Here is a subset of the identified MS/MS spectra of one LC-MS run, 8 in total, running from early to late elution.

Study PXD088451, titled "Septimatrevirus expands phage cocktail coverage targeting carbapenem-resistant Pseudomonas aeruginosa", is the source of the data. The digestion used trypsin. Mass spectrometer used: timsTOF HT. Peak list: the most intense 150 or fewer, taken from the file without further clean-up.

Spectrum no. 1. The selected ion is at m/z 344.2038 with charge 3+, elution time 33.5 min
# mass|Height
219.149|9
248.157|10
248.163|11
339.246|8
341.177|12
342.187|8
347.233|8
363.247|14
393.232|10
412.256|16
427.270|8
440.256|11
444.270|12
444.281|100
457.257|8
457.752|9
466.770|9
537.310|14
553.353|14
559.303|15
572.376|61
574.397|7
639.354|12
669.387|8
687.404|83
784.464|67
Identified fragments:
219.15  a2
248.16  y2
347.23  y3
444.28  y4
457.26  y8-H2O^2+
457.75  y8-NH3^2+
537.31  internal-PDKPV
572.38  y5
669.39  y6-H2O
687.40  y6
784.46  y7
Top hit: VFPDKPVTK [almost certain, 99%]
Mass error: +3.6 ppm; Intensity explained: 70%; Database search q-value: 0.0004

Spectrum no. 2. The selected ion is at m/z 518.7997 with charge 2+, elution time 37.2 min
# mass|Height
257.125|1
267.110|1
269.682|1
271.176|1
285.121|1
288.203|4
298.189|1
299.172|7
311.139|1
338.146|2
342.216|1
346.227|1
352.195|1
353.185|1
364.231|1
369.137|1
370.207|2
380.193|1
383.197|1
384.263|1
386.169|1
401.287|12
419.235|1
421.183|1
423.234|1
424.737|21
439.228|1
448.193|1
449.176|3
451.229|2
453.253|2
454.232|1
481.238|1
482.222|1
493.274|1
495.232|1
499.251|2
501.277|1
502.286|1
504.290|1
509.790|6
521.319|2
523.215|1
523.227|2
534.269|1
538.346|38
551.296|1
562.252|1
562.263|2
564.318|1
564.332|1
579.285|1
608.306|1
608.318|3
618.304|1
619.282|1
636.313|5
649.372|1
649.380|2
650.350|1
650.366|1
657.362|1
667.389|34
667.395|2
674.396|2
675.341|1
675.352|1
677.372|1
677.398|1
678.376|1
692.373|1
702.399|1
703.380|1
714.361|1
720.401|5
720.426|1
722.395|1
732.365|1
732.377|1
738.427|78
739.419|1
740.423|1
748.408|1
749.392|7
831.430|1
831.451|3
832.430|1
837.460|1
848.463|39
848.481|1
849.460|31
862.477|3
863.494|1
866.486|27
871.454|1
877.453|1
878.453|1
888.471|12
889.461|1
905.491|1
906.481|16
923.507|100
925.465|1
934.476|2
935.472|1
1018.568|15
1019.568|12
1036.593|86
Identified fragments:
257.13  internal-GQA
267.11  internal-EH
271.18  a3
288.20  y2
299.17  b3
338.15  internal-AEH
342.22  a4
352.20  b4-H2O
353.19  b4-NH3
370.21  b4
380.19  internal-EHL
384.26  y3-NH3
386.17  internal-GQAE
401.29  y3
423.23  b8-NH3^2+
424.74  y7-H2O^2+
451.23  internal-AEHL
453.25  y8-H2O^2+
481.24  b5-H2O
482.22  b5-NH3
493.27  internal-EHLI
499.25  b5
509.79  p-H2O^2+
521.32  y4-NH3
538.35  y4
608.32  a6
618.30  b6-H2O
619.28  b6-NH3
636.31  b6
649.38  y5-H2O
650.37  y5-NH3
667.39  y5
732.37  b7-NH3
738.43  y6
749.39  b7
848.48  y7-H2O
862.48  b8
866.49  y7
905.49  y8-H2O
906.48  y8-NH3
923.51  y8
1036.59  p
Top hit: LGQAEHLIR [almost certain, 99%]
Mass error: +2.2 ppm; Intensity explained: 74%; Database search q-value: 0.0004

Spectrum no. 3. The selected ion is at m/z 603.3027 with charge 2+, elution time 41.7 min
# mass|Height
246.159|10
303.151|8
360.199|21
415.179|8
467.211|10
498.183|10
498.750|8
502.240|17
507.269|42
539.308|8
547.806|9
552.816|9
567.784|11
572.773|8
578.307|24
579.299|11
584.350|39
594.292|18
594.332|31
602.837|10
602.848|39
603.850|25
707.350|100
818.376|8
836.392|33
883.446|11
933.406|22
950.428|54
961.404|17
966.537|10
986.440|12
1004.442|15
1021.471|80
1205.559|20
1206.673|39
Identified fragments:
246.16  y2
360.20  y3
467.21  y8-NH3^2+
502.24  y9-H2O^2+
507.27  y4
567.78  y10^2+
578.31  y5
594.29  p-H2O^2+
707.35  y6
818.38  y7-H2O
836.39  y7
933.41  y8-NH3
950.43  y8
1004.44  y9-NH3
1021.47  y9
Top hit: AIANEEAFNAR [almost certain, 99%]
Mass error: +6.0 ppm; Intensity explained: 58%; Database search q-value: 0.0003

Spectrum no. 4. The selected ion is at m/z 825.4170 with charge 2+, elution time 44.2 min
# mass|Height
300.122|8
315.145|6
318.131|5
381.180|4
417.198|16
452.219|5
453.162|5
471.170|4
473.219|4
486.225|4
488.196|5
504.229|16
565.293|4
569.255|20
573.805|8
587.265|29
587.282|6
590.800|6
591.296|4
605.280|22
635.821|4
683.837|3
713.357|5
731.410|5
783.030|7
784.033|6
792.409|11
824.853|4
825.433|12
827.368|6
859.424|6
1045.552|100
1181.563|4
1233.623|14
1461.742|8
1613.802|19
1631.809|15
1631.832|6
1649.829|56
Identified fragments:
300.12  b3-H2O
318.13  b3
417.20  b4
486.23  b5-H2O
504.23  b5
565.29  y12-NH3^2+
573.81  y12^2+
587.27  b6-H2O
605.28  b6
792.41  y8
1045.55  y11
1233.62  y13
1461.74  y15
1649.83  p
Top hit: STEVSTPGVTDATVASK [highly likely, 90%]
Mass error: +2.4 ppm; Intensity explained: 64%; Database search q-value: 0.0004

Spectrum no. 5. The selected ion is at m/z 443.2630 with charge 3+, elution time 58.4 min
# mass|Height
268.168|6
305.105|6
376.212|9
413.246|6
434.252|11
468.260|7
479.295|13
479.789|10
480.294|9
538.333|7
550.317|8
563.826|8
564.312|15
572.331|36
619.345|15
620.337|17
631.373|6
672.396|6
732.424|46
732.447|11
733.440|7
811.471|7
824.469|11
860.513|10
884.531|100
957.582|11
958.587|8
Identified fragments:
434.25  b8^2+
468.26  b4
479.30  y9^2+
563.83  y10-NH3^2+
572.33  y10^2+
619.35  y6
732.42  y7
860.51  y8
957.58  y9
958.59  y9 isotope
Top hit: ALWPKLSASVQK [almost certain, 99%]
Mass error: +0.9 ppm; Intensity explained: 41%; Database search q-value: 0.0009

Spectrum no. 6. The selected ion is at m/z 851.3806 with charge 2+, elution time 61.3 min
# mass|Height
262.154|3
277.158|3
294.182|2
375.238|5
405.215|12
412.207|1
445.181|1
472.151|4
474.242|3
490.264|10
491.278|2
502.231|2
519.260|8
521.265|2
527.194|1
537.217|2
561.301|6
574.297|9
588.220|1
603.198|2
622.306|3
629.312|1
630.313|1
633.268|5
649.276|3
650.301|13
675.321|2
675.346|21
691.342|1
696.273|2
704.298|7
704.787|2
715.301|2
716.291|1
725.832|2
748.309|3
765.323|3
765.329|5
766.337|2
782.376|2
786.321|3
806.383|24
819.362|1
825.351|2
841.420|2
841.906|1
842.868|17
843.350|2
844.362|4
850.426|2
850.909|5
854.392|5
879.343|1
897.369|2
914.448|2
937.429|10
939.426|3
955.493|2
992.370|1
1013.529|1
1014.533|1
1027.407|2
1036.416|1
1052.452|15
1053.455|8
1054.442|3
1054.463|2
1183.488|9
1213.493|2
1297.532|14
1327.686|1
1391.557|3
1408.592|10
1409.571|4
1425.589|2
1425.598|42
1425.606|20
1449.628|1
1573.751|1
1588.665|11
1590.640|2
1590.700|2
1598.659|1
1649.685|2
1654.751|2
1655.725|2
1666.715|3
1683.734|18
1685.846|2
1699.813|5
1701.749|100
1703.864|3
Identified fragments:
262.15  y2
277.16  b2
375.24  y3
405.22  b3
490.26  y4
502.23  b4-NH3
519.26  b4
537.22  internal-YQNM
561.30  y5
622.31  a5
633.27  b5-NH3
649.28  y11^2+
650.30  b5
675.35  y6
704.30  y12-H2O^2+
704.79  y12-NH3^2+
748.31  b6-NH3
765.32  b6
786.32  y13-NH3^2+
806.38  y7
842.87  p-NH3^2+
879.34  b7-NH3
937.43  y8
1027.41  b8
1052.45  y9
1053.46  y9 isotope
1054.46  y9 2nd isotope
1183.49  y10
1297.53  y11
1408.59  y12-NH3
1425.59  y12
1588.67  y13
1701.75  p
Top hit: LYQNMDMMNADISR [almost certain, 99%]
Mass error: +8.6 ppm; Intensity explained: 62%; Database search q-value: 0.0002

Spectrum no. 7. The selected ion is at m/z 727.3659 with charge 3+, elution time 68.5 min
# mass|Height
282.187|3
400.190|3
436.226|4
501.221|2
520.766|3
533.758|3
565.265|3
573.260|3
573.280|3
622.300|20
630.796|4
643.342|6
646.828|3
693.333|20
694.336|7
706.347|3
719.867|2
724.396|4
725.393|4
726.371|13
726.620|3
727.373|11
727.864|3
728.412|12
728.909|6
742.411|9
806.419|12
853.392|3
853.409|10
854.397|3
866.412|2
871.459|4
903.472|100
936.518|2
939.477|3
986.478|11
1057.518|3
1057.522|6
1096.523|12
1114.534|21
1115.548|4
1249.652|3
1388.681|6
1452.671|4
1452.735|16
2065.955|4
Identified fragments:
622.30  y6
643.34  b6
693.33  y7
694.34  y7 isotope
724.40  b7-H2O
742.41  b7
806.42  y8
871.46  b8
903.47  y9
986.48  b9
1057.52  b10
1096.52  b11-H2O
1114.53  b11
Top hit: QIINSSVEDAGYPIAGMTSAR [almost certain, 99%]
Mass error: +8.2 ppm; Intensity explained: 59%; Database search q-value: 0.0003

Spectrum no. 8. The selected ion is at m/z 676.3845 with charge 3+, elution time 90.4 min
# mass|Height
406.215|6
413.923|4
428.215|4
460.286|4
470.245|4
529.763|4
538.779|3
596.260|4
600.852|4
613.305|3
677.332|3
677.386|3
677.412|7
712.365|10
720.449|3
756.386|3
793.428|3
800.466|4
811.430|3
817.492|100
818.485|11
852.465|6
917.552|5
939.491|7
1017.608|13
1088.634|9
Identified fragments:
428.22  b4
460.29  y4
596.26  b6-NH3
613.31  b6
712.37  b7
720.45  y6
793.43  b8-H2O
800.47  y15^2+
811.43  b8
817.49  y7
939.49  b9
1017.61  y9
1088.63  y10
Top hit: QAEVGQVVQATVPIFTLAR [almost certain, 99%]
Mass error: +5.2 ppm; Intensity explained: 73%; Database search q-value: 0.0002